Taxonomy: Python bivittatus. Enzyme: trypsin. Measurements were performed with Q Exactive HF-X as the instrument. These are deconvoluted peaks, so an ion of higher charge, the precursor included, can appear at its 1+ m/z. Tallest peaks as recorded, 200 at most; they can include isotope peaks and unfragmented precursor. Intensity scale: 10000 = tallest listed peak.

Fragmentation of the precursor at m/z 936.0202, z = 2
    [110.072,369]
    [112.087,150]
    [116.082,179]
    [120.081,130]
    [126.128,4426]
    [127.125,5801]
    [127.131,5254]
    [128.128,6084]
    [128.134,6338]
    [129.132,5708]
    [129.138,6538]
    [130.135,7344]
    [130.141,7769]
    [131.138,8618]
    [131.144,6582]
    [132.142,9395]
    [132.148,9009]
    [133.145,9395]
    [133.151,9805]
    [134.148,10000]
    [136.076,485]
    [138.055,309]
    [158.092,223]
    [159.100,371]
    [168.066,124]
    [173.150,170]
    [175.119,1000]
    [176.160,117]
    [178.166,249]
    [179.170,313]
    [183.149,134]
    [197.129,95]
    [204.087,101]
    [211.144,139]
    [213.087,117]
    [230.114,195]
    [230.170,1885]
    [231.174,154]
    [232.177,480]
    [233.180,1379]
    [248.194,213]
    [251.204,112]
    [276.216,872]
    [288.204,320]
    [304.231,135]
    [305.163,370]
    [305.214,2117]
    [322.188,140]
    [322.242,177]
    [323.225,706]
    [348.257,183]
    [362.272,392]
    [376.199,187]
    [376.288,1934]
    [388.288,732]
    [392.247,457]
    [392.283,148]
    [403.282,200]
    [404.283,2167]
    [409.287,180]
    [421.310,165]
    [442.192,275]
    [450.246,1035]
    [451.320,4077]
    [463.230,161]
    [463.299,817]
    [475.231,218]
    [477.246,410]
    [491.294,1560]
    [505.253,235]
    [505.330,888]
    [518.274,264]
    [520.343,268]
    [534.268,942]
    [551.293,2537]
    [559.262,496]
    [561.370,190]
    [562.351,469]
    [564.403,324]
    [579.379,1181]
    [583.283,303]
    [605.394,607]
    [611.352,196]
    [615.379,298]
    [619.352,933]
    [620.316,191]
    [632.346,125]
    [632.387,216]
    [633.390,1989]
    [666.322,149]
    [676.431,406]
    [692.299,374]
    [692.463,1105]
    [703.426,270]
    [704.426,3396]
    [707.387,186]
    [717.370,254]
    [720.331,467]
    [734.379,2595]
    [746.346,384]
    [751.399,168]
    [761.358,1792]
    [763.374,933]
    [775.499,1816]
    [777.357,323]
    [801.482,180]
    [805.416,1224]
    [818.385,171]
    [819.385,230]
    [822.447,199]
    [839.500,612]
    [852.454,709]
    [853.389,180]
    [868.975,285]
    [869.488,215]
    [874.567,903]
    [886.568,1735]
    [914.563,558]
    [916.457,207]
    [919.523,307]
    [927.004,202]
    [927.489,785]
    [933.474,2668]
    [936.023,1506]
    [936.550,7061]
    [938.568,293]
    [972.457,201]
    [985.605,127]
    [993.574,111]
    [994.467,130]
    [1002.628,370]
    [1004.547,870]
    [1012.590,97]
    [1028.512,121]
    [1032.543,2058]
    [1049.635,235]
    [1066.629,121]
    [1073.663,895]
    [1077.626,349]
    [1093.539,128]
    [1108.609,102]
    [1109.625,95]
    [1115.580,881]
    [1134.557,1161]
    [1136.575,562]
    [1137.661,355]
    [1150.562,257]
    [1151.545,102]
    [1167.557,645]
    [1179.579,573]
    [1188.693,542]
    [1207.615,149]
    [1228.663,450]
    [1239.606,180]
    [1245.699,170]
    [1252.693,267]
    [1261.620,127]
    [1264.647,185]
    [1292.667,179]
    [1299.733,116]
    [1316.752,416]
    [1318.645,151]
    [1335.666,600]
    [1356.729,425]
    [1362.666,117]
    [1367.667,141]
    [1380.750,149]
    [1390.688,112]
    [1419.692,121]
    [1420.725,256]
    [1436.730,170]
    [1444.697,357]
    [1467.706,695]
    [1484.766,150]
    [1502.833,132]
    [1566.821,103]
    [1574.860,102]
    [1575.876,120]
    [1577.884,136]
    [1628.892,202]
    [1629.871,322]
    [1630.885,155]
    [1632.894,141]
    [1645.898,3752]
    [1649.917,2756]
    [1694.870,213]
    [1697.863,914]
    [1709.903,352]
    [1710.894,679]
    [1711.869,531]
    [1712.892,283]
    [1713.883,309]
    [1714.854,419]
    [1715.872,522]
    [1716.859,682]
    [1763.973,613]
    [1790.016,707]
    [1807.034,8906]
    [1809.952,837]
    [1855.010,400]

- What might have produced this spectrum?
  - [TMTpro]-WQDAQVM[Oxidation]LQK[TMTpro]: 0.99

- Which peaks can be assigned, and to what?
  451.320 y1, 579.379 y2, 692.463 y3, 839.500 y4, 938.568 y5, 1066.629 y6, 1137.661 y7, 1252.693 y8, 1380.750 y9, 491.294 b1, 619.352 b2, 734.379 b3, 805.416 b4, 933.474 b5, 1032.543 b6, 1179.579 b7, 1292.667 b8, 1420.725 b9, 561.370 y2-H2O, 562.351 y2-NH3, 775.499 y4-CH4SO, 874.567 y5-CH4SO, 1002.628 y6-CH4SO, 1073.663 y7-CH4SO, 1188.693 y8-CH4SO, 1316.752 y9-CH4SO, 916.457 b5-NH3, 1115.580 b7-CH4SO, 1228.663 b8-CH4SO, 1356.729 b9-CH4SO, 463.299 a1, 1004.547 a6, 936.023 p 2+, 305.214 cleaved tag, 126.128 reporter ion, 127.125 reporter ion, 127.131 reporter ion, 128.128 reporter ion, 128.134 reporter ion, 129.132 reporter ion, 129.138 reporter ion, 130.135 reporter ion, 130.141 reporter ion, 131.138 reporter ion, 131.144 reporter ion, 132.142 reporter ion, 132.148 reporter ion, 133.145 reporter ion, 133.151 reporter ion, 134.148 reporter ion

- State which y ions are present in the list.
  y1, y2, y3, y4, y5, y6, y7, y8 and y9.